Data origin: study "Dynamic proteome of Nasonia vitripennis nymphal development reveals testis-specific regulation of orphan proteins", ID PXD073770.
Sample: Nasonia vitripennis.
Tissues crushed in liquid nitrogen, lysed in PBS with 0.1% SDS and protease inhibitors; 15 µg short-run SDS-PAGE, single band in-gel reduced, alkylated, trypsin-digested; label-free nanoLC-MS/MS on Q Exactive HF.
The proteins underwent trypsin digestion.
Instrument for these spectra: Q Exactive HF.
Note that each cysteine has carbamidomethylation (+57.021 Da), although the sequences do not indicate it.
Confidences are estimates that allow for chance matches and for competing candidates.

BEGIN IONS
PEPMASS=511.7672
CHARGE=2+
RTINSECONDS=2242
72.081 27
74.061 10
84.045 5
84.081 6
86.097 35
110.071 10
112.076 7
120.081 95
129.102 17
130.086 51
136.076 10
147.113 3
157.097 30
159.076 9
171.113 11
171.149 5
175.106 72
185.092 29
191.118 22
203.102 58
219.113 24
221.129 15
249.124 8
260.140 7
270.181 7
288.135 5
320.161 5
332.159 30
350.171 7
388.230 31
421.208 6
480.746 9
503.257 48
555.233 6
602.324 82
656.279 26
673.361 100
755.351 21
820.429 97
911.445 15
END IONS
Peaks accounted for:
ion	m/z
y3	388.230
y4	503.257
y5	602.324
y6	673.361
y7	820.429
b2	203.102
b3	350.171
b4	421.208
b2-H2O	185.092
b3-H2O	332.159
a1	74.061
a2	175.106
int FA-CO	191.118
int FA	219.113
int TF-CO	221.129
int TF	249.124
int TFA	320.161
imm(V)	72.081
imm(F)	120.081
Likeliest peptide: TTFAVDNVR - 0.99
PTMs: none | Chemical formula: C44H71N13O15 | Calculated mass: 1021.5193 Da | Precursor mass error: +0.6 ppm | Share of listed intensity explained: 72% | Bonds covered: 5 of 8 | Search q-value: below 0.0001 | Measured neutral mass: 1021.520 Da
Looks chimeric with: IGVVTCYGR [z=2] - b2 171.113, b3 270.181, y4 555.233, y5 656.279, y6 755.351